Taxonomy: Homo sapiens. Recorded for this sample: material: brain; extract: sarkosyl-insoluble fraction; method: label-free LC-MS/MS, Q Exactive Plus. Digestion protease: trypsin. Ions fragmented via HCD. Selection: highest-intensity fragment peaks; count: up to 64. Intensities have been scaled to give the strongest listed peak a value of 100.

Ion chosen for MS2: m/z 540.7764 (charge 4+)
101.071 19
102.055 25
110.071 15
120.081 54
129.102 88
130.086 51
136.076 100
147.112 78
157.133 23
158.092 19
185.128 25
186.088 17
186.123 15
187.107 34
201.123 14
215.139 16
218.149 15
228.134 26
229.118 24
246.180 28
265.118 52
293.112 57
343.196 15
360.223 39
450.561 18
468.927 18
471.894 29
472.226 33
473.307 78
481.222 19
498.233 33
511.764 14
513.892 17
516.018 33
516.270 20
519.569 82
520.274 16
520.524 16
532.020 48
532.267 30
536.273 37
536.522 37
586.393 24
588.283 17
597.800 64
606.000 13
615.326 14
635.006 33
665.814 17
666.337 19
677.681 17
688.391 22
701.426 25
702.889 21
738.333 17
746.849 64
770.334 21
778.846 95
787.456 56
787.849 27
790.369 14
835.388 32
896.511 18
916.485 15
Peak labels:
mz,ion
147.112,y1 +K
246.180,y2 +V
360.223,y3 +N
473.307,y4 +L
586.393,y5 +L
701.426,y6 +D
677.681,y16^3
770.334,b6
787.849,b12^2
129.102,y1-18
130.086,y1-17
343.196,y3-17
778.846,b12-18^2
835.388,b13-18^2
102.055,a1
536.273,precursor-18^4
536.522,precursor-17^4
101.071,imm Q
110.071,imm H
136.076,imm Y
Rank 1: EEM(+15.99)ARHLREYQDLLNVK (99%)
Mods: oxidation on M3
Formula: C92H150N28O30S
Calculated monoisotopic mass: 2159.0793 Da
Precursor mass error: -1.3 ppm
Matched intensity: 41%
Protein match: Vimentin (VIM, P08670)
Precursor neutral mass: 2159.076 Da
Order not fixed by the main ion series: E2-H6, L7-Q11